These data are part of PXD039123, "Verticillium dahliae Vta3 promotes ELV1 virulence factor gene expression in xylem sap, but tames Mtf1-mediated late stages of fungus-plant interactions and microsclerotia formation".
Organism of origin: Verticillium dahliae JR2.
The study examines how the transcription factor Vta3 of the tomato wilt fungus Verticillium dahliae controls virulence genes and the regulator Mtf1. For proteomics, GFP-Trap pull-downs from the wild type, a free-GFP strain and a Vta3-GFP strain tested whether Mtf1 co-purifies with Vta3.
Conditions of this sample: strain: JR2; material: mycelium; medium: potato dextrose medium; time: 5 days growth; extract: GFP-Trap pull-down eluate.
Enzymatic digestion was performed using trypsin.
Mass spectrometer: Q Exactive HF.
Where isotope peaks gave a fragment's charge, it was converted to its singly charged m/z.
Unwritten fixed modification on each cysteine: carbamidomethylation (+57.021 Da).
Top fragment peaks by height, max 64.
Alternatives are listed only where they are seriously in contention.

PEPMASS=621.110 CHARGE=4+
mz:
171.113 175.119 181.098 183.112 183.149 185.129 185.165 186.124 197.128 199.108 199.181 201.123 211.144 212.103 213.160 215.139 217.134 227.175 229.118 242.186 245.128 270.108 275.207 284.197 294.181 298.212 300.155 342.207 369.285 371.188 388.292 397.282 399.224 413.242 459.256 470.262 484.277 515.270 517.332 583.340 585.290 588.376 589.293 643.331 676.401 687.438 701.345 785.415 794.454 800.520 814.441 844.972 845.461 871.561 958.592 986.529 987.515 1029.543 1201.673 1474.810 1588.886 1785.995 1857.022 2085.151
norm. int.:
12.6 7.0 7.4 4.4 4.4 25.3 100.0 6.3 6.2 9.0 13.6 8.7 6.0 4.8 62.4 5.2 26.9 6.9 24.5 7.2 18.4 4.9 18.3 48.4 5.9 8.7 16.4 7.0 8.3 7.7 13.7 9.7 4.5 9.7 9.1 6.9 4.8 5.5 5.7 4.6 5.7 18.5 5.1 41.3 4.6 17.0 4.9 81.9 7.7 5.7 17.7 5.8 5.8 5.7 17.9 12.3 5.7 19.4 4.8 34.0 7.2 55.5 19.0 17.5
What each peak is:
- internal VA, 171.11
- internal PT-H2O, 181.10
- internal LS-H2O, 183.11
- internal AI, 185.13
- a2, 185.17
- internal TL-H2O, 197.13
- internal PT, 199.11
- internal IL-CO, 199.18
- internal LS, 201.12
- b2, 213.16
- internal TL, 215.14
- internal IL, 227.18
- internal LD, 229.12
- internal LK, 242.19
- y2, 275.21
- b3, 284.20
- internal AIL, 298.21
- internal LDA, 300.16
- a4, 369.29
- y3, 388.29
- b4, 397.28
- internal PTLS, 399.22
- internal AILD, 413.24
- internal PTLSA, 470.26
- y4, 517.33
- internal PTLSAD, 585.29
- y5, 588.38
- y6, 687.44
- y15++, 794.45
- y7, 800.52
- y16++, 844.97
- y8, 871.56
- y9, 958.59
- y19++, 986.53
- y14, 1474.81
- y17, 1786.00
- y18, 1857.02
- y20, 2085.15
Peptide matches:
1. LVAILDAPTLSADDKSAIVAELKK, secure, 99%
Theoretical neutral mass: 2480.4102 Da | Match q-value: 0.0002 | From protein: ATP synthase subunit 5, mitochondrial (BJF96_g885, A0A2J8CW02) | Residues: 83-106 | Protein's organism: Verticillium dahliae | Observed mass: 2480.411 Da | Order not fixed by the main ion series: L1-V2, S11-K15